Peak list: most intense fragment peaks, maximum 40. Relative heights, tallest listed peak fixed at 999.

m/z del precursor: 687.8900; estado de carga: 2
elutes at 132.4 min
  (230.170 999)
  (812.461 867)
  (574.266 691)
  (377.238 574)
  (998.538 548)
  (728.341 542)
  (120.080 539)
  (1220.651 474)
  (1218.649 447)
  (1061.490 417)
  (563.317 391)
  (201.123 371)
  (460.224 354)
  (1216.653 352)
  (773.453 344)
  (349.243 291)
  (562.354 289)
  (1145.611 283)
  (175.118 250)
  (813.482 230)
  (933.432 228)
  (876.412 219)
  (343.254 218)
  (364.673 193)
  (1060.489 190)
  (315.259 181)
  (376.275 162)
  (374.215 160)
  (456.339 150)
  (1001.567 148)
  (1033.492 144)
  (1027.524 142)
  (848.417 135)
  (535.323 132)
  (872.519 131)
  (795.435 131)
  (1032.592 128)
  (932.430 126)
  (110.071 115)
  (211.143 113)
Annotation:
175.118 y1 +R
374.215 y3 +QA
812.461 y7
998.538 y8 +W
377.238 b1 +(+229.16)-F
563.317 b2 +W
773.453 b4 +PL
872.519 b5 +V
1001.567 b6 +E
795.435 y7-NH3
349.243 a1
535.323 a2
120.080 imm F
230.170 tag ion
First choice: (+229.16)-FWPLVEQAR, almost certain
PTMs: a TMT 6/10/11-plex tag on the N-terminus; Calculated monoisotopic mass: 1373.7659 Da; Mass error: -0.3 ppm; Bond coverage: 6 of 8; Order not shown by the fragments: P3-L4, Q7-A8

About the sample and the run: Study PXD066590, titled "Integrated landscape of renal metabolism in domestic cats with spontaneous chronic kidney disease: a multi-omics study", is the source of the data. The sample was sourced from Felis catus. Recorded for this sample: material: kidney cortex. Digested with trypsin. The mass spectrometer was Orbitrap Fusion Lumos.